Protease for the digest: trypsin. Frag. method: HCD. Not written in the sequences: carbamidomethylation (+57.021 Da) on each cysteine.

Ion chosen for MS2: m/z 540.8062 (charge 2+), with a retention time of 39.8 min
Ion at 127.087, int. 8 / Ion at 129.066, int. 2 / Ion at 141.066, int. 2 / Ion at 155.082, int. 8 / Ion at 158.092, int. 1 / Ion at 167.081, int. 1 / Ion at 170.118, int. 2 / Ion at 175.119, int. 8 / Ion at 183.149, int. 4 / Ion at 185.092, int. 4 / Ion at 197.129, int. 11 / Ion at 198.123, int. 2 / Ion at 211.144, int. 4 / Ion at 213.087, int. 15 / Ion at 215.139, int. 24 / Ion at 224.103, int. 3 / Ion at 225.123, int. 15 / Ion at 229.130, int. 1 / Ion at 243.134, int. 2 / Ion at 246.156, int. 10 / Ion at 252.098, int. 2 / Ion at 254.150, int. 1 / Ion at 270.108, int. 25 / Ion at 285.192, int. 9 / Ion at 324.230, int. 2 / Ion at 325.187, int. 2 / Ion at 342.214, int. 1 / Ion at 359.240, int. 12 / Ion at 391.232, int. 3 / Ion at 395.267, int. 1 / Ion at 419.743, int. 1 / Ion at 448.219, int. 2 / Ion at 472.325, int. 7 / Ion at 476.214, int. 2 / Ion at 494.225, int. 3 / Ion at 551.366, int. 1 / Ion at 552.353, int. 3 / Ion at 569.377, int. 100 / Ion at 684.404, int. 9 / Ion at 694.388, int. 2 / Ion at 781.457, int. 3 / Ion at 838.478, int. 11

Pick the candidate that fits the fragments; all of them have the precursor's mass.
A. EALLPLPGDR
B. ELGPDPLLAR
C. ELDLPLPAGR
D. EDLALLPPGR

B: ELGPDPLLAR. How many b and y ions match? 1 for A, 12 for B, 4 for C and 1 for D.

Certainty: 99%
Assigned peaks: 127.087 [int. GP-CO] | 155.082 [int. GP] | 158.092 [y(1)-NH3] | 175.119 [y(1)] | 183.149 [int. PL-CO] | 185.092 [int. PD-CO] | 211.144 [int. PL] | 213.087 [int. PD] | 215.139 [a(2)] | 225.123 [b(2)-H2O] | 229.130 [y(2)-NH3] | 243.134 [b(2)] | 246.156 [y(2)] | 270.108 [int. GPD] | 285.192 [y(5)++] | 324.230 [int. PLL] | 342.214 [y(3)-NH3] | 359.240 [y(3)] | 391.232 [y(7)++] | 395.267 [int. PLLA] | 419.743 [y(8)++] | 472.325 [y(4)] | 494.225 [b(5)-H2O] | 552.353 [y(5)-NH3] | 569.377 [y(5)] | 684.404 [y(6)] | 781.457 [y(7)] | 838.478 [y(8)]